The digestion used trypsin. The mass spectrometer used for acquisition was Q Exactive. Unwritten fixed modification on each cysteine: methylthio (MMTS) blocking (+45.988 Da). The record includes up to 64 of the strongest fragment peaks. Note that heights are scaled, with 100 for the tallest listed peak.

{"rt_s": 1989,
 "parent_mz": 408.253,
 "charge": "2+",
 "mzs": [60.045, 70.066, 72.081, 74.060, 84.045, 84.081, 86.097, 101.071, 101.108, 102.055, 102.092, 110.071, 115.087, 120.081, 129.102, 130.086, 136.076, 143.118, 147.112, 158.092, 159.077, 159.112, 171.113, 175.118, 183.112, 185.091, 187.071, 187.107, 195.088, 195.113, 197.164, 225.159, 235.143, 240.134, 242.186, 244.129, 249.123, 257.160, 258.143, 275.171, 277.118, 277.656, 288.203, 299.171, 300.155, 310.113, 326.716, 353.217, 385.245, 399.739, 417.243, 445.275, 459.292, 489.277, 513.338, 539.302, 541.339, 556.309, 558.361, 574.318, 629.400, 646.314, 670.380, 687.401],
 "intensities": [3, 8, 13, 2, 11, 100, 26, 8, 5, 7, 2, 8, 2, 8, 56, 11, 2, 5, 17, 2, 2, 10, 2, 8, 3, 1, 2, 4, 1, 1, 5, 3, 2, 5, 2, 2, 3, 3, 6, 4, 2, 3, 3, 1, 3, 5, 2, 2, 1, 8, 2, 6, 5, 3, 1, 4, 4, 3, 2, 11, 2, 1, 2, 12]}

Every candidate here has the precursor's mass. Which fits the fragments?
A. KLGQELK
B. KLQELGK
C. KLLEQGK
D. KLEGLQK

D, namely KLEGLQK.

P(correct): 99%
Identified fragments:
y1 +K 147.112
y2 +Q 275.171
y4 +GL 445.275
y5 +E 574.318
y6 +L 687.401
b2 +KL 242.186
b5 +EGL 541.339
y1-H2O 129.102
y1-NH3 130.086
y2-H2O 257.160
y2-NH3 258.143
y5-H2O 556.309
y6-NH3 670.380
b2-NH3 225.159
b3-H2O 353.217
a1 101.108
a5 513.338
parent-NH3²⁺ 399.739
int(GLQ) 299.171
int(LEG) 300.155
imm. E-H2O 84.045
imm. K-NH3 84.081
imm. L/I 86.097
imm. Q 101.071
imm. E 102.055